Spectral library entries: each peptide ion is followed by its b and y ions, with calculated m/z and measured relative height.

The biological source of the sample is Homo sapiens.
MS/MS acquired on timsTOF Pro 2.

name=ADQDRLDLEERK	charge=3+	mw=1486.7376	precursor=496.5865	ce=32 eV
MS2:
mz=303.214 int=50 y(2)
mz=395.209 int=56 y(6)²⁺
mz=432.257 int=53 y(3)
mz=529.801 int=55 y(8)²⁺
mz=561.299 int=57 y(4)
mz=586.258 int=79 b(5)
mz=587.315 int=47 y(9)²⁺
mz=593.273 int=44 b(10)²⁺
mz=651.344 int=91 y(10)²⁺
mz=674.383 int=42 y(5)
mz=708.857 int=99 y(11)²⁺
mz=789.410 int=62 y(6)
mz=814.369 int=100 b(7)
mz=902.494 int=38 y(7)

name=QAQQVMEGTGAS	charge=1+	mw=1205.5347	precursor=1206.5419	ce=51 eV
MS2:
mz=456.220 int=81 b(4)
mz=521.220 int=78 y(6)
mz=555.289 int=100 b(5)
mz=652.261 int=78 y(7)
mz=686.329 int=51 b(6)
mz=751.329 int=100 y(8)
mz=815.372 int=86 b(7)
mz=872.393 int=67 b(8)
mz=879.388 int=89 y(9)
mz=973.441 int=80 b(9)
mz=1007.446 int=71 y(10)
mz=1030.462 int=78 b(10)
mz=1101.499 int=61 b(11)

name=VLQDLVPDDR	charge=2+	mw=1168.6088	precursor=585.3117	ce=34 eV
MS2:
mz=290.146 int=69 y(2)
mz=341.218 int=35 b(3)
mz=405.173 int=43 y(3)
mz=456.245 int=59 b(4)
mz=502.226 int=100 y(4)
mz=601.294 int=62 y(5)
mz=714.378 int=52 y(6)
mz=829.405 int=98 y(7)
mz=957.464 int=51 y(8)
mz=1070.548 int=38 y(9)

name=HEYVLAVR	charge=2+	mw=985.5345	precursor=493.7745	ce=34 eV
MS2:
mz=458.309 int=61 y(4)
mz=557.377 int=25 y(5)
mz=642.325 int=22 b(5)
mz=720.440 int=35 y(6)
mz=849.483 int=100 y(7)

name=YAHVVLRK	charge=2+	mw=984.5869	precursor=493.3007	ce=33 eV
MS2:
mz=372.167 int=100 b(3)
mz=416.298 int=48 y(3)
mz=515.366 int=70 y(4)
mz=614.435 int=23 y(5)
mz=751.494 int=49 y(6)
mz=822.531 int=58 y(7)

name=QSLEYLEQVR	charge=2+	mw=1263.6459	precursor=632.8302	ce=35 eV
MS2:
mz=216.098 int=11 b(2)
mz=329.182 int=27 b(3)
mz=402.246 int=44 y(3)
mz=458.225 int=4 b(4)
mz=531.289 int=21 y(4)
mz=621.288 int=22 b(5)
mz=644.373 int=100 y(5)
mz=807.436 int=82 y(6)
mz=936.479 int=28 y(7)
mz=991.473 int=38 b(8)
mz=1049.563 int=24 y(8)
mz=1136.595 int=24 y(9)

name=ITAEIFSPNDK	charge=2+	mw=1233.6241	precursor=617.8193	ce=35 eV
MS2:
mz=215.139 int=52 b(2)
mz=262.140 int=10 y(2)
mz=286.176 int=46 b(3)
mz=376.183 int=27 y(3)
mz=415.219 int=39 b(4)
mz=473.235 int=47 y(4)
mz=528.303 int=65 b(5)
mz=560.267 int=35 y(5)
mz=707.336 int=100 y(6)
mz=762.403 int=23 b(7)
mz=820.420 int=43 y(7)
mz=949.463 int=22 y(8)
mz=1020.500 int=37 y(9)
mz=1121.547 int=32 y(10)

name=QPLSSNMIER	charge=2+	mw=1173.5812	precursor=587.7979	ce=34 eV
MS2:
mz=304.162 int=88 y(2)
mz=513.267 int=53 b(5)
mz=548.286 int=49 y(4)
mz=662.329 int=86 y(5)
mz=749.361 int=49 y(6)
mz=836.393 int=100 y(7)
mz=949.477 int=34 y(8)
mz=1000.477 int=26 b(9)

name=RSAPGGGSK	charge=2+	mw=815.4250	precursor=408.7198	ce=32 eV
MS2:
mz=348.188 int=79 y(4)
mz=526.273 int=65 b(6)
mz=573.299 int=72 y(7)
mz=583.295 int=100 b(7)
mz=660.331 int=73 y(8)
mz=670.327 int=62 b(8)

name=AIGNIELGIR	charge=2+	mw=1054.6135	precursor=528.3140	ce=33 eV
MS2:
mz=242.150 int=68 b(3)
mz=345.224 int=42 y(3)
mz=458.309 int=100 y(4)
mz=469.277 int=32 b(5)
mz=587.351 int=90 y(5)
mz=700.435 int=79 y(6)
mz=814.478 int=86 y(7)
mz=871.500 int=77 y(8)